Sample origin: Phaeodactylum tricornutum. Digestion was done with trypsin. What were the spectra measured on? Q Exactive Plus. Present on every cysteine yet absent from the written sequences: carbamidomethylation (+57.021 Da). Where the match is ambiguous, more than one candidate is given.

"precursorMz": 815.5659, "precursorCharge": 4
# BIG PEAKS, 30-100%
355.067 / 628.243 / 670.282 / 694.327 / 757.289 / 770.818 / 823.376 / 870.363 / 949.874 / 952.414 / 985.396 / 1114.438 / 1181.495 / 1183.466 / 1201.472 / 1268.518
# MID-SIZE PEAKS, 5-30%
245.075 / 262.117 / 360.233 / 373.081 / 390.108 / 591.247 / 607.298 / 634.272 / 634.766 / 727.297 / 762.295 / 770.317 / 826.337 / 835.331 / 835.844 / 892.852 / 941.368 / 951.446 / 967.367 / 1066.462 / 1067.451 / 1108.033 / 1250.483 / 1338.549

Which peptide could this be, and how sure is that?
1) FNNDHEIDESCNDESNASDNEESSCGKR | 99%

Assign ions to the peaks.
360.233,y3
607.298,y5
694.327,y6
823.376,y7
952.414,y8
1066.462,y9
1181.495,y10
591.247,y10^2+
1268.518,y11
634.766,y11^2+
670.282,y12^2+
727.297,y13^2+
770.818,y14^2+
835.331,y15^2+
892.852,y16^2+
949.874,y17^2+
262.117,b2
628.243,b5
757.289,b6
870.363,b7
985.396,b8
1114.438,b9
1201.472,b10
1250.483,y11-H2O
762.295,y14-NH3^2+
826.337,y15-H2O^2+
941.368,y17-NH3^2+
1183.466,b10-H2O
245.075,int. DE
390.108,int. CND

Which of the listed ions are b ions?
b2, b5, b6, b7, b8, b9 and b10.